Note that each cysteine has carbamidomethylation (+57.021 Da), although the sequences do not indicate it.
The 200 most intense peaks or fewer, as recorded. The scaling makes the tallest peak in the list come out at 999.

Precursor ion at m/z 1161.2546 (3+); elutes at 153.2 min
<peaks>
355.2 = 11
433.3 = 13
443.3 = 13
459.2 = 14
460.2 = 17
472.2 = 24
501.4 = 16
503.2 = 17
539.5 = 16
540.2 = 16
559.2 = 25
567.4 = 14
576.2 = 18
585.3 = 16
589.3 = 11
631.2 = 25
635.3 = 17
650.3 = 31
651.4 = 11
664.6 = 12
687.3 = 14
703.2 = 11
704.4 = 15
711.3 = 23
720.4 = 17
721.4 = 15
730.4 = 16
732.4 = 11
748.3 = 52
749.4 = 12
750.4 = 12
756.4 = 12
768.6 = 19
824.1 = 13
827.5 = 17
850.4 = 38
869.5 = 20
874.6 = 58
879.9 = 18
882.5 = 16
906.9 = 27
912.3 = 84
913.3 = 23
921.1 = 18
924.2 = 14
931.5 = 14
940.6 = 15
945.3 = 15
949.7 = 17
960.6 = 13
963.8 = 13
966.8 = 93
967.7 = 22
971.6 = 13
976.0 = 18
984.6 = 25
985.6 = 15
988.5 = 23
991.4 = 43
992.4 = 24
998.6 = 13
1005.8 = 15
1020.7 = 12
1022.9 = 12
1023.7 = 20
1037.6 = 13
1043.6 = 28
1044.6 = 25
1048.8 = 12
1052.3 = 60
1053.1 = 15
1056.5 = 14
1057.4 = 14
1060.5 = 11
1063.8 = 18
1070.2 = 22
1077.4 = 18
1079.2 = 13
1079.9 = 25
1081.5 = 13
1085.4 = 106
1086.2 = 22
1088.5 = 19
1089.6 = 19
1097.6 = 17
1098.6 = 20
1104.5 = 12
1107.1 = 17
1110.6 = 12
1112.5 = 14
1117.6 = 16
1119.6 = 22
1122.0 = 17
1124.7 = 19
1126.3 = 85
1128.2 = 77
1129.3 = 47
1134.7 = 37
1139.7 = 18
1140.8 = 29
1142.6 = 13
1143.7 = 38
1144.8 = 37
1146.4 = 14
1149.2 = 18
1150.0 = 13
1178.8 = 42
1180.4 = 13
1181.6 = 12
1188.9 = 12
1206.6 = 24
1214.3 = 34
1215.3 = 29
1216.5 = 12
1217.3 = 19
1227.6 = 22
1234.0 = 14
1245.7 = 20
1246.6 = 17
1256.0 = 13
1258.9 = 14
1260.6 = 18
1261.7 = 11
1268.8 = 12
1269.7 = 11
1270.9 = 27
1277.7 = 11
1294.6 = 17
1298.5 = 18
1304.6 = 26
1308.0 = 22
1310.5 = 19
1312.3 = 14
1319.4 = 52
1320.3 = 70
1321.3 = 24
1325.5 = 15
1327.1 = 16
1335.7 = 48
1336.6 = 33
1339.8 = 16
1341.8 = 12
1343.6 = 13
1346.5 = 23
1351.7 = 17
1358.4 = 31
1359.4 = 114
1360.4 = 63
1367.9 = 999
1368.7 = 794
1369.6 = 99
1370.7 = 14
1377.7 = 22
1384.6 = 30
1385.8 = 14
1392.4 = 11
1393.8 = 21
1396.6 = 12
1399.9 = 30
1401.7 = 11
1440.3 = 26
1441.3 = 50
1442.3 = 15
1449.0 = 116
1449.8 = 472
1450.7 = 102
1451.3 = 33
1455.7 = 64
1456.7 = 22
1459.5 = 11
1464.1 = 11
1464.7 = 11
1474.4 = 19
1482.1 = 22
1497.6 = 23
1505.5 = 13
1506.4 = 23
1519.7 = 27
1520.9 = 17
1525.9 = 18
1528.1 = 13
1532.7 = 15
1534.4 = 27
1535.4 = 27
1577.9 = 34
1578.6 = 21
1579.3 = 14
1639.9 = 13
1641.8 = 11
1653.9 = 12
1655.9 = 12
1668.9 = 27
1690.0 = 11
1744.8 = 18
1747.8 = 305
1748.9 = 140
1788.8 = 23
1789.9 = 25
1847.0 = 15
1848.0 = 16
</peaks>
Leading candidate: LDVSGIYPPIATPFNKDESIAFDKLTENMQK
Estimated probability: 90%
Formula: C157H245N37O50S
Monoisotopic mass: 3480.7487 Da
Precursor mass error: -1.9 ppm
Intensity explained: 26%
Bonds covered: 11 of 30
Protein: Dihydrodipicolinate synthase-like, mitochondrial (CGI_10003698, K1QTQ6)
Protein positions: 44-74
Neutral mass: 3480.742 Da
Ion assignments:
y8 991.4
y19(2+) 1128.2
y20(2+) 1178.8
y21(2+) 1214.3
y23(2+) 1319.4
y24(2+) 1367.9
y24(3+) 912.3
y25(2+) 1449.0
y25(3+) 966.8
y27(2+) 1534.4
y28(2+) 1577.9
y29(3+) 1085.4
b5 472.2
b7 748.3
b11 1126.3
b12 1227.6
y5-H2O 631.2
b7+i 749.4
y8+i 992.4

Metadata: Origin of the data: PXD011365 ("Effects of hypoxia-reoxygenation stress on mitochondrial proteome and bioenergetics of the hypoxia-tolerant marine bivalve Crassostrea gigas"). The origin of the sample is Magallana gigas. Conditions of this sample: material: gill mitochondria; extract: phosphoprotein-enriched mitochondrial proteins. Protease for the digest: trypsin. Fragmentation mode: CID. Fragment m/z values are accurate only to about 0.5.